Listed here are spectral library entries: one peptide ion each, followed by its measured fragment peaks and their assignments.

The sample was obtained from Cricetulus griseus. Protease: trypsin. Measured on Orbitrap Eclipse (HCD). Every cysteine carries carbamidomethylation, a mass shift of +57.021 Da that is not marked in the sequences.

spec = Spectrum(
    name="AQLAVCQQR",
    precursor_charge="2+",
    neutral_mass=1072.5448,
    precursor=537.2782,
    mz=[120.081, 129.102, 130.086, 147.112, 155.082, 159.112, 166.050, 169.097, 175.119, 183.076, 185.127, 187.107, 187.143, 199.180, 200.102, 201.123, 215.137, 217.082, 242.186, 260.195, 298.139, 308.320, 313.187, 316.148, 318.699, 380.234, 384.220, 391.728, 415.713, 435.748, 444.753, 458.718, 459.728, 488.271, 500.270, 518.282, 527.791, 528.795, 530.912, 531.247, 531.580, 533.262, 568.781, 591.266, 625.301, 646.378, 677.437, 681.822, 686.377, 689.820, 690.324, 716.348, 740.843, 747.338, 759.458, 761.366, 815.411, 817.572, 829.418, 870.487, 874.453, 888.505, 928.485, 975.529],
    intensity=[7, 56, 18, 33, 5, 16, 6, 6, 14, 18, 5, 24, 8, 18, 54, 10, 9, 7, 10, 35, 16, 6, 9, 14, 5, 13, 9, 6, 5, 19, 8, 7, 10, 100, 12, 15, 7, 19, 52, 16, 8, 18, 8, 29, 9, 21, 5, 6, 6, 6, 35, 9, 15, 7, 39, 39, 20, 6, 10, 6, 63, 35, 13, 56],
    ion=["", "", "", "", "", "", "", "", "y1", "b2-NH3", "", "", "", "", "b2", "", "", "", "", "", "", "", "b3", "", "", "", "b4", "", "", "", "", "", "", "", "", "", "", "", "", "", "", "", "", "y4", "b6-H2O", "", "", "", "", "", "y5", "", "", "", "", "y6", "", "", "", "", "y7", "", "", ""]
)
Probability correct: 0.99

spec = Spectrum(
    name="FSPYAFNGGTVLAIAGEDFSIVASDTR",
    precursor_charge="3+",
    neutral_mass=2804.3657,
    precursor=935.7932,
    mz=[200.141, 201.124, 213.160, 214.165, 215.137, 235.106, 244.090, 258.108, 276.166, 332.160, 343.161, 354.995, 360.157, 373.131, 391.194, 475.183, 478.224, 510.763, 546.279, 549.255, 562.265, 562.759, 588.269, 627.810, 645.328, 648.329, 661.344, 663.332, 691.335, 713.321, 719.298, 742.398, 761.413, 790.350, 821.419, 848.447, 907.437, 942.460, 985.464, 995.499, 1020.520, 1021.035, 1026.007, 1035.011, 1091.538, 1110.525, 1111.547, 1123.521, 1124.510, 1141.532, 1214.599, 1236.624, 1239.581, 1254.600, 1278.584, 1280.604, 1296.597, 1308.643, 1325.651, 1367.637, 1420.719, 1442.758, 1480.702, 1509.763],
    intensity=[6, 7, 7, 7, 11, 11, 6, 7, 59, 8, 7, 6, 6, 11, 13, 8, 22, 14, 13, 43, 8, 8, 9, 16, 7, 55, 7, 16, 10, 14, 9, 7, 31, 17, 29, 50, 9, 9, 10, 30, 10, 8, 10, 21, 15, 32, 9, 17, 9, 24, 17, 7, 16, 10, 12, 11, 100, 14, 33, 54, 9, 7, 13, 8],
    ion=["", "int TV", "int VL", "", "", "b2", "", "int AGE", "y2", "b3", "", "", "", "int AGED", "y3", "", "y4", "", "", "y5", "", "", "", "", "", "y6", "", "", "", "b6", "", "", "y7", "", "", "y8", "", "", "", "y9", "", "", "", "", "", "y10", "y22-H2O^2+", "b11-H2O", "b11-NH3", "b11", "", "", "y11", "b12", "y12-H2O", "", "y12", "b13-NH3", "b13", "y13", "b14-H2O", "", "y14", "b15"]
)
Probability correct: 0.99

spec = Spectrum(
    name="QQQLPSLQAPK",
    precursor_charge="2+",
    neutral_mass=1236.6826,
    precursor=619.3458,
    mz=[129.065, 129.102, 130.086, 131.081, 136.076, 146.092, 147.112, 169.133, 175.119, 185.092, 197.128, 200.138, 201.124, 207.113, 211.118, 212.103, 214.155, 222.087, 226.120, 226.156, 227.103, 228.133, 239.113, 240.097, 244.165, 257.124, 294.181, 315.203, 326.170, 351.129, 367.169, 368.155, 370.717, 375.202, 385.182, 405.213, 423.222, 426.233, 443.260, 445.245, 452.262, 470.293, 473.239, 480.254, 481.249, 497.269, 522.292, 556.345, 601.334, 601.829, 610.342, 643.377, 740.427, 767.436, 799.368, 811.390, 830.468, 853.514, 905.480, 931.518, 962.495, 964.543, 976.518, 981.572],
    intensity=[7, 26, 6, 3, 4, 7, 16, 8, 5, 3, 9, 8, 3, 4, 3, 6, 3, 4, 4, 4, 3, 8, 12, 24, 29, 14, 15, 11, 19, 7, 9, 53, 8, 7, 8, 11, 10, 11, 3, 5, 3, 3, 8, 11, 6, 15, 4, 3, 7, 8, 58, 5, 100, 5, 4, 4, 3, 16, 6, 4, 3, 8, 10, 12],
    ion=["", "y1-H2O", "y1-NH3", "", "", "", "y1", "", "", "int PS", "", "", "int SL", "", "", "", "", "", "", "y2-H2O", "", "", "b2-H2O", "b2-NH3", "y2", "b2", "", "y3", "", "", "b3-H2O", "b3-NH3", "y7^2+", "", "b3", "", "", "y4-NH3", "y4", "", "", "", "", "b4-H2O", "", "int PSLQA", "", "y5", "", "", "parent-H2O^2+", "y6", "y7", "", "", "", "", "y8", "b8-H2O", "", "", "y9-NH3", "b9-H2O", "y9"]
)
Probability correct: 0.99

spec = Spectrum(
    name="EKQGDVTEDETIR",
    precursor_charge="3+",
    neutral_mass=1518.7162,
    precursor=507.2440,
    mz=[166.061, 171.112, 173.128, 175.118, 185.165, 201.123, 204.134, 220.075, 225.160, 231.096, 240.133, 248.069, 251.101, 252.077, 267.109, 269.106, 270.182, 317.094, 341.193, 370.683, 382.188, 389.251, 395.167, 412.195, 441.753, 454.275, 489.212, 489.749, 498.255, 498.766, 500.874, 503.256, 509.209, 518.292, 529.274, 540.243, 558.251, 567.358, 604.857, 622.292, 631.349, 632.312, 633.317, 639.310, 661.882, 672.294, 680.437, 695.399, 712.401, 736.292, 740.359, 744.456, 745.406, 746.432, 748.396, 762.361, 767.472, 808.482, 844.451, 854.509, 863.413, 876.456, 915.491, 921.562],
    intensity=[11, 63, 21, 44, 12, 13, 14, 16, 11, 9, 11, 15, 41, 9, 15, 53, 18, 11, 21, 18, 10, 19, 13, 11, 37, 13, 12, 16, 15, 24, 13, 17, 45, 31, 23, 20, 11, 20, 18, 11, 22, 36, 73, 12, 38, 12, 10, 20, 41, 24, 12, 29, 100, 20, 12, 49, 39, 19, 68, 13, 20, 11, 33, 18],
    ion=["", "", "", "y1", "", "", "", "", "", "", "b2-H2O", "", "", "", "", "", "", "", "", "b7-H2O^2+", "", "y3", "", "", "", "", "", "", "", "", "", "", "", "y4", "", "b5-H2O", "b5", "", "", "", "", "", "y5", "b6-H2O", "", "", "", "", "", "", "b7-H2O", "", "", "", "", "y6", "", "", "", "", "y7", "", "", ""]
)
Probability correct: 0.99